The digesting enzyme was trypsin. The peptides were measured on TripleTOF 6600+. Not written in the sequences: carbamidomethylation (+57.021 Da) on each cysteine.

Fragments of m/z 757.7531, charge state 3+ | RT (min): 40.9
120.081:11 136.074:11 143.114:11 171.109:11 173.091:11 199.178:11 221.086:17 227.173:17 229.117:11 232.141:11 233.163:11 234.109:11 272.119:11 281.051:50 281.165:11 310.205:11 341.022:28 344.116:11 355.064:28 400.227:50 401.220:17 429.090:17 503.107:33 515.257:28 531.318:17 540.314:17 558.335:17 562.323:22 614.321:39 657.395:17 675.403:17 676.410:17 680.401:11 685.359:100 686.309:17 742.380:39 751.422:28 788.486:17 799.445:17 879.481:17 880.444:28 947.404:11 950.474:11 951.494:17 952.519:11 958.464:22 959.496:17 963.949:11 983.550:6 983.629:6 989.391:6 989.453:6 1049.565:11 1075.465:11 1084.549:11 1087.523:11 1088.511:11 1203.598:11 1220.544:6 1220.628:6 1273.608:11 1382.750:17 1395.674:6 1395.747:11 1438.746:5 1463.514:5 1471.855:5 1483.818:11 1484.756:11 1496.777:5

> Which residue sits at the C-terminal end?
R (arginine).

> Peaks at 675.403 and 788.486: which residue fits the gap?
The peaks are 113.083 apart, matching leucine or isoleucine (L/I) with residue mass 113.084.

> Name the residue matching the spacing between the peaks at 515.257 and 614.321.
Subtraction gives 99.064, which matches the residue mass of valine (V) (99.068).

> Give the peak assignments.
232.141 = y_2, 400.227 = y_4, 515.257 = y_5, 614.321 = y_6, 685.359 = y_7, 958.464 = y_9, 1087.523 = y_10, 1273.608 = y_12, 742.380 = y_14 2+, 227.173 = b_2, 675.403 = b_6, 788.486 = b_7, 310.205 = b_3-H2O, 558.335 = b_5-H2O, 657.395 = b_6-H2O, 199.178 = a_2, 686.309 = internal PLSVEC, 120.081 = F immonium

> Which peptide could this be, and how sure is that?
LITTFVLPLSVECLAVDPAGR (99%)

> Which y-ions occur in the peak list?
y2, y4, y5, y6, y7, y9, y10, y12 and y14.

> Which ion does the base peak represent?
The peak at m/z 685.359 is y_7: the last 7 residues (AVDPAGR), charge 1+.